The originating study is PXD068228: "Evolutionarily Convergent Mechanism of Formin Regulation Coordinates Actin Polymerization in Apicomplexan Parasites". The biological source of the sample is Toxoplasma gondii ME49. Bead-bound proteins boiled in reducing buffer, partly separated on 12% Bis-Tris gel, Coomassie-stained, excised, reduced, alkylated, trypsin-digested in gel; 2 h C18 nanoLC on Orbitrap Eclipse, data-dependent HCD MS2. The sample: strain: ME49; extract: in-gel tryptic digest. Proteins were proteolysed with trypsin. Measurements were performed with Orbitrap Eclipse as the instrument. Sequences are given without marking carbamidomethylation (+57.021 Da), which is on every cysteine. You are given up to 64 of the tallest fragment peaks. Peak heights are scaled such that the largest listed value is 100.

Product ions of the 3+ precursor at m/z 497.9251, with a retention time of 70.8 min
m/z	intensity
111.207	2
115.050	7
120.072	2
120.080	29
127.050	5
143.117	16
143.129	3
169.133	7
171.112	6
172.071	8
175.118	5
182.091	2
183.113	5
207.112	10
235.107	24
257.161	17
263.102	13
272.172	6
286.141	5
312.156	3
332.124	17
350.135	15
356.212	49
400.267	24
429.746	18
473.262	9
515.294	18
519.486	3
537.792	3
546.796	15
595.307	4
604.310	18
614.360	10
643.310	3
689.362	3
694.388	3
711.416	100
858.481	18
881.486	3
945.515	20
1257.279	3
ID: GGGLDFSFPVDKPR (almost certain)
Modifications: none; Molecular formula: C68H102N18O20; Monoisotopic mass: 1490.7518 Da; Error: +1.1 ppm; Matched intensity: 89%; Bond coverage: 12 of 13; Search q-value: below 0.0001
Matched peaks:
115.050 b2
120.080 imm. F
143.117 int GL-CO
171.112 int GL
172.071 b3
175.118 y1
207.112 int FS-CO
235.107 int FS
263.102 int DF
272.172 y2
286.141 int GLD
312.156 int PVD
332.124 int DFS-H2O
350.135 int DFS
356.212 y6++
400.267 y3
429.746 y7++
473.262 y8++
515.294 y4
537.792 y9-H2O++
546.796 y9++
595.307 y10-H2O++
604.310 y10++
614.360 y5
689.362 y12++
694.388 y6-NH3
711.416 y6
858.481 y7
945.515 y8